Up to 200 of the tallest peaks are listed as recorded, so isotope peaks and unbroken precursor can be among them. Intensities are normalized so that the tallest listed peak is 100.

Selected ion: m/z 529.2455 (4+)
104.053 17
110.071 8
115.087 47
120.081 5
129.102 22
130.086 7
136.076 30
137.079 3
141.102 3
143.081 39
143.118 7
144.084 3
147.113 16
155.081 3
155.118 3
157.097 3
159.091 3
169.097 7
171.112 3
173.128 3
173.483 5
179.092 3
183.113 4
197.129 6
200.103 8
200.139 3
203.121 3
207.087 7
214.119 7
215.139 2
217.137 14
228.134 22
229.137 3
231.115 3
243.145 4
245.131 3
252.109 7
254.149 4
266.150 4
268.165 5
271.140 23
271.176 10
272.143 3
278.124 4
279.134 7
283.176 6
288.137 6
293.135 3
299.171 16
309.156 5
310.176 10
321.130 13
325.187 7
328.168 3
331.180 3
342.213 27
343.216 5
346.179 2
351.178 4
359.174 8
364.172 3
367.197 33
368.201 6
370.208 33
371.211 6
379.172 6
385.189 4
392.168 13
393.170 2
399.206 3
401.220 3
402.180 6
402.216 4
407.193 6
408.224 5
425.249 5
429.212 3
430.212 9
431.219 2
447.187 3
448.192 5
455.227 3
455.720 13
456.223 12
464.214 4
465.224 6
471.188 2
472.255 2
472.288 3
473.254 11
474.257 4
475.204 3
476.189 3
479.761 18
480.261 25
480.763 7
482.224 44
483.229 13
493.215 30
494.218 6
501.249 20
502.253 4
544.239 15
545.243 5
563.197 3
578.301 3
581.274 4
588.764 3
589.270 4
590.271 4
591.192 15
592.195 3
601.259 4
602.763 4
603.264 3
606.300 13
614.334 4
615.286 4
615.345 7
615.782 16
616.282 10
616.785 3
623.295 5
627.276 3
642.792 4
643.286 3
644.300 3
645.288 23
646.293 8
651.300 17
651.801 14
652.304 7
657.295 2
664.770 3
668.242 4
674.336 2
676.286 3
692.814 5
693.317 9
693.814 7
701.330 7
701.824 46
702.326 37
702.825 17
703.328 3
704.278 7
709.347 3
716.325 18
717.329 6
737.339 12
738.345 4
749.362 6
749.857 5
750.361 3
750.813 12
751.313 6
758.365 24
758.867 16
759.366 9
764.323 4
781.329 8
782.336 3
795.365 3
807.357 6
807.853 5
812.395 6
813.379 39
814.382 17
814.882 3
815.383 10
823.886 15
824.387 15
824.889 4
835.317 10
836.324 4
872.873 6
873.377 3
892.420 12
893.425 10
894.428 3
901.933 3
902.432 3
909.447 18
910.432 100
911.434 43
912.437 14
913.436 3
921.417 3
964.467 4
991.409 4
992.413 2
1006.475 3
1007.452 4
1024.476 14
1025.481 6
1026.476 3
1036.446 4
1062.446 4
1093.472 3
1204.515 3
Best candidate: AAAGVMIT(+79.97)ASHNPPAYN(+0.98)GYK [0.90]
PTMs: phosphorylation on T8 and deamidation on N17; Monoisotopic mass: 2112.9340 Da; Precursor error: +8.9 ppm; Intensity explained: 67%; Protein match: phosphoglucomutase (alpha-D-glucose-1,6-bisphosphate-dependent) (K1I37_19615, T0BS99); Position in protein: 141-160; Measured neutral mass: 2112.953 Da
Fragment assignments: 147.113 is y1; 310.176 is y2; 367.197 is y3; 482.224 is y4; 645.288 is y5; 716.325 is y6; 813.379 is y7; 407.193 is y7++; 910.432 is y8; 455.720 is y8++; 1024.476 is y9; 581.274 is y10++; 750.813 is y13++; 807.357 is y14++; 872.873 is y15++; 143.081 is b2; 214.119 is b3; 271.140 is b4; 370.208 is b5; 501.249 is b6; 614.334 is b7; 1204.515 is b12; 602.763 is b12++; 129.102 is y1-H2O; 130.086 is y1-NH3; 464.214 is y4-H2O; 1007.452 is y9-NH3; 615.782 is y11-H2O++; 701.824 is y13-H3PO4++; 758.365 is y14-H3PO4++; 823.886 is y15-H3PO4++; 901.933 is y17-H3PO4++; 115.087 is a2; 243.145 is a4; 342.213 is a5; 473.254 is a6; 141.102 is int(PA-CO); 157.097 is int(GV); 169.097 is int(PA); 200.103 is int(AAG); 203.121 is int(VM-CO); 217.137 is int(MI-CO); 228.134 is int(AGV); 231.115 is int(VM); 245.131 is int(MI); 252.109 is int(HN); 266.150 is int(PPA); 288.137 is int(GVM); 299.171 is int(AAGV); 309.156 is int(NPP); 359.174 is int(AGVM); 401.220 is int(GVMI); 429.212 is int(PPAY); 447.187 is int(PAYN(+0.98)); 544.239 is int(PPAYN(+0.98)); 601.259 is int(PPAYN(+0.98)G); 104.053 is immonium M; 110.071 is immonium H; 136.076 is immonium Y; 137.079 is immonium Y iso1; 144.084 is b2 iso1; 229.137 is int(AGV) iso1; 272.143 is b4 iso1; 343.216 is a5 iso1; 368.201 is y3 iso1; 371.211 is b5 iso1; 456.223 is y8++ iso1; 474.257 is a6 iso1; 483.229 is y4 iso1; 502.253 is b6 iso1; 545.243 is int(PPAYN(+0.98)) iso1; 603.264 is b12++ iso1; 616.282 is y11-H2O++ iso1; 616.785 is y11-H2O++ iso2; 646.293 is y5 iso1; 702.326 is y13-H3PO4++ iso1; 702.825 is y13-H3PO4++ iso2; 703.328 is y13-H3PO4++ iso3; 717.329 is y6 iso1; 751.313 is y13++ iso1; 758.867 is y14-H3PO4++ iso1; 759.366 is y14-H3PO4++ iso2; 807.853 is y14++ iso1; 814.382 is y7 iso1; 815.383 is y7 iso2; 824.387 is y15-H3PO4++ iso1; 824.889 is y15-H3PO4++ iso2; 873.377 is y15++ iso1; 902.432 is y17-H3PO4++ iso1; 911.434 is y8 iso1; 912.437 is y8 iso2; 913.436 is y8 iso3; 1025.481 is y9 iso1; 1026.476 is y9 iso2

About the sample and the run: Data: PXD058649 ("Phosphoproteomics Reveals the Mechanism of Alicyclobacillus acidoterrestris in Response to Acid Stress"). The analysed material came from Alicyclobacillus acidoterrestris. The peptides result from digestion with trypsin. Mass spectrometer: Q Exactive HF. Fragmentation method: HCD.